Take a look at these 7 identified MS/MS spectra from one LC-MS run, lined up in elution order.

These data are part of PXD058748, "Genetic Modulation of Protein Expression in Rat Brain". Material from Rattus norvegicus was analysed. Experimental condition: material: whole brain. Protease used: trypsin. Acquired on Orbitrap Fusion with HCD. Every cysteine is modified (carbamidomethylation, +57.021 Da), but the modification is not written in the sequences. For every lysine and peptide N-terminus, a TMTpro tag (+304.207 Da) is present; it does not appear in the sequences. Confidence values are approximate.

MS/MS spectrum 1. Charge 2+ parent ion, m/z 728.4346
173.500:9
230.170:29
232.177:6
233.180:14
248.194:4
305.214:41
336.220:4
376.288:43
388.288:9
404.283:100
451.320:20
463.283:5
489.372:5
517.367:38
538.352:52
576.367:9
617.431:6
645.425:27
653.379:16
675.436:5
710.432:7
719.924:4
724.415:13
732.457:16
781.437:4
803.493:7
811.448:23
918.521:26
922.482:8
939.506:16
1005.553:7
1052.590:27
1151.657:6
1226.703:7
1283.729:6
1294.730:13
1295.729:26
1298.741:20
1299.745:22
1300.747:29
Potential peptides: {"VIQSADSK": "99%"}
Molecular formula: C51[13C]14H112N12[15N]4O20
Calculated monoisotopic mass: 1454.8590 Da
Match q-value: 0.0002
Taxon: Rattus norvegicus
Order taken from the database: none
Explained peaks: y1 451.320, y2 538.352, y3 653.379, y4 724.415, y5 811.448, y6 939.506, y7 1052.590, b1 404.283, b2 517.367, b3 645.425, b4 732.457, b5 803.493, b6 918.521, b7 1005.553, y6-NH3 922.482, a1 376.288, a2 489.372, a3 617.431, precursor-NH3^2 719.924, cleaved tag 305.214

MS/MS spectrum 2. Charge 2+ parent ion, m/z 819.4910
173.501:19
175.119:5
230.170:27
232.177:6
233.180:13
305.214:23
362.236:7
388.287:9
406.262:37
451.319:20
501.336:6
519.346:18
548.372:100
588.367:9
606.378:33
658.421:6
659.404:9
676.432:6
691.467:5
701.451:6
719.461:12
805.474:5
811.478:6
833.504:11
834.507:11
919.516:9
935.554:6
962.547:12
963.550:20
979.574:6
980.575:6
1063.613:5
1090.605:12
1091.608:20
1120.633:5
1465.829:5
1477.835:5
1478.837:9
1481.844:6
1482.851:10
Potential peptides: {"TLSINEQPK": "99%"}
Molecular formula: C60[13C]14H126N14[15N]4O22
Calculated monoisotopic mass: 1636.9645 Da
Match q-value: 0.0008
Taxon: Rattus norvegicus
Order taken from the database: none
Explained peaks: y1 451.319, y2 548.372, y3 676.432, y4 805.474, y5 919.516, b1 406.262, b2 519.346, b3 606.378, b4 719.461, b5 833.504, b6 962.547, b7 1090.605, y3-H2O 658.421, y3-NH3 659.404, b2-H2O 501.336, b3-H2O 588.367, b4-H2O 701.451, a4 691.467, cleaved tag 305.214, b5 iso1 834.507

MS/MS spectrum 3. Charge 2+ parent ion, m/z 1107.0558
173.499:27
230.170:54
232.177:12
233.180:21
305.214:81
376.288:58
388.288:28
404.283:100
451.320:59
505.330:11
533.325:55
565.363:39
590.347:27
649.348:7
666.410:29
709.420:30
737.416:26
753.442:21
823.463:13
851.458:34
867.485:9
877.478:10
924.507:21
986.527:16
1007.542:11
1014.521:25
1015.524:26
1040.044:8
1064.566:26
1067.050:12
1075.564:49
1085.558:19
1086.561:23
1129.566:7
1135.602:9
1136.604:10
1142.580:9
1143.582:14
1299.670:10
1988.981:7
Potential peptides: {"VEGFNYAGM[Oxidation]GNSTNK": "99%"}
Molecular formula: C83[13C]14H151N21[15N]4O31S
Calculated monoisotopic mass: 2212.1080 Da
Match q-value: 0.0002
Taxon: Rattus norvegicus
Order taken from the database: none
Explained peaks: y1 451.320, y2 565.363, y3 666.410, y4 753.442, y5 867.485, y6 924.507, b1 404.283, b2 533.325, b3 590.347, b4 737.416, b5 851.458, b6 1014.521, b7 1085.558, b8 1142.580, y7-CH4SO 1007.542, y8-CH4SO 1064.566, y9-CH4SO 1135.602, a1 376.288, a2 505.330, a4 709.420, a5 823.463, a6 986.527, cleaved tag 305.214, b6 iso1 1015.524, b7 iso1 1086.561, y9-CH4SO iso1 1136.604

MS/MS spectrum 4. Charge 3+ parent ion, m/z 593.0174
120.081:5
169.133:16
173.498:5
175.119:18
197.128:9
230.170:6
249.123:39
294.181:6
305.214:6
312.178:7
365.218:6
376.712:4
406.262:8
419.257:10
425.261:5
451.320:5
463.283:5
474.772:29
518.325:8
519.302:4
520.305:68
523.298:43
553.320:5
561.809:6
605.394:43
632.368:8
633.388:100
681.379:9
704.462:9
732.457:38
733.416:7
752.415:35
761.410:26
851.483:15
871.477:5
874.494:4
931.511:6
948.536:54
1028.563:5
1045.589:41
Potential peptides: {"TGGIVPPVAQQLHR": "99%"}
Molecular formula: C73[13C]7H134N22[15N]2O21
Calculated monoisotopic mass: 1776.0331 Da
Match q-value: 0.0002
Taxon: Rattus norvegicus
Order taken from the database: none
Explained peaks: y1 175.119, y2 312.178, y3 425.261, y4 553.320, y5 681.379, y6 752.415, y6^2 376.712, y7 851.483, y8 948.536, y8^2 474.772, y9 1045.589, y9^2 523.298, b1 406.262, b2 463.283, b3 520.305, b4 633.388, b5 732.457, y8-NH3 931.511, y9-NH3 1028.563, a4 605.394, a5 704.462, int. VP-CO 169.133, int. VP 197.128, int. VPP 294.181, int. PPVA 365.218, cleaved tag 305.214

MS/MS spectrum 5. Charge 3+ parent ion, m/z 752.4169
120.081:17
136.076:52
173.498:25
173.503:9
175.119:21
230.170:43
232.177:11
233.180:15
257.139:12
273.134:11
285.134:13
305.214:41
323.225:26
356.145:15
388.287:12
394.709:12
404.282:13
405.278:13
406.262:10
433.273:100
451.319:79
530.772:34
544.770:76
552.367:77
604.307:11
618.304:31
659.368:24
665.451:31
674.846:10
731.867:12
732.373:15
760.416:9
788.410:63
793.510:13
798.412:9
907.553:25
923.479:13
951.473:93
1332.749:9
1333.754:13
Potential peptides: {"QPEEYHFLNQITK": "99%"}
Molecular formula: C91[13C]14H161N21[15N]4O29
Calculated monoisotopic mass: 2254.2243 Da
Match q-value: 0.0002
Taxon: Rattus norvegicus
Order taken from the database: P2-E3
Explained peaks: y1 451.319, y2 552.367, y3 665.451, y4 793.510, y5 907.553, b1 433.273, b3 659.368, b4 788.410, b5 951.473, b6^2 544.770, b7^2 618.304, b8^2 674.846, b9^2 731.867, a1 405.278, a4 760.416, a5 923.479, int. HF-CO 257.139, int. HF 285.134, int. PEE 356.145, imm F 120.081, imm Y 136.076, cleaved tag 305.214, b9^2 iso1 732.373

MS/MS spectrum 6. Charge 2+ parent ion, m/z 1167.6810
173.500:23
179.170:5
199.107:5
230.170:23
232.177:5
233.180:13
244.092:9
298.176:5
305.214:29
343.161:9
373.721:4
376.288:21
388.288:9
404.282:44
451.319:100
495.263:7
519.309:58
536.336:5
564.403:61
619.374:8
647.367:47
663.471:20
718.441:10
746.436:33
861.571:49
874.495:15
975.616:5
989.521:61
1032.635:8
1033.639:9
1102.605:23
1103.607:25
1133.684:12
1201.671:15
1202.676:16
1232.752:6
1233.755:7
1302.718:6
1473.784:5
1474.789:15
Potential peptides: {"VDQVQDIVTGNPTVIK": "99%"}
Molecular formula: C91[13C]14H178N22[15N]4O32
Calculated monoisotopic mass: 2333.3452 Da
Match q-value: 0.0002
Taxon: Rattus norvegicus
Order taken from the database: P12-T13
Explained peaks: y1 451.319, y2 564.403, y3 663.471, y5 861.571, y6 975.616, y7 1032.635, y8 1133.684, y9 1232.752, b1 404.282, b2 519.309, b3 647.367, b4 746.436, b5 874.495, b6 989.521, b7 1102.605, b8 1201.671, b9 1302.718, b11 1473.784, a1 376.288, a3 619.374, a4 718.441, int. PT 199.107, int. DQ 244.092, int. PTV 298.176, int. DQV 343.161, cleaved tag 305.214, y7 iso1 1033.639, b7 iso1 1103.607, b8 iso1 1202.676, y9 iso1 1233.755

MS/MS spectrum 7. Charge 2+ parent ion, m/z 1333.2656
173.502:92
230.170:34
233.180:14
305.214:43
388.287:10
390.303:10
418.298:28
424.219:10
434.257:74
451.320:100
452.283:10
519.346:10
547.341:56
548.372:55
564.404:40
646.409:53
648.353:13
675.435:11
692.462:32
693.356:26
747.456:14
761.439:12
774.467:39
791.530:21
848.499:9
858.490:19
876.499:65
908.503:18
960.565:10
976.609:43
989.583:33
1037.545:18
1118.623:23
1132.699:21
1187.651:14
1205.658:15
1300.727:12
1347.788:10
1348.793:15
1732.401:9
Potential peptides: {"EIVTEIESISQGVGQVQLK": "99%"}
Molecular formula: C105[13C]14H203N25[15N]4O38
Calculated monoisotopic mass: 2664.5195 Da
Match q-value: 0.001
Taxon: Rattus norvegicus
Order taken from the database: S10-Q11, G12-V13, G14-Q15
Explained peaks: y1 451.320, y2 564.404, y3 692.462, y4 791.530, y6 976.609, y8 1132.699, y10 1347.788, b1 434.257, b2 547.341, b3 646.409, b4 747.456, b5 876.499, b6 989.583, b7 1118.623, b8 1205.658, y3-NH3 675.435, b5-H2O 858.490, b8-H2O 1187.651, b9-H2O 1300.727, a2 519.346, a5 848.499, cleaved tag 305.214, y10 iso1 1348.793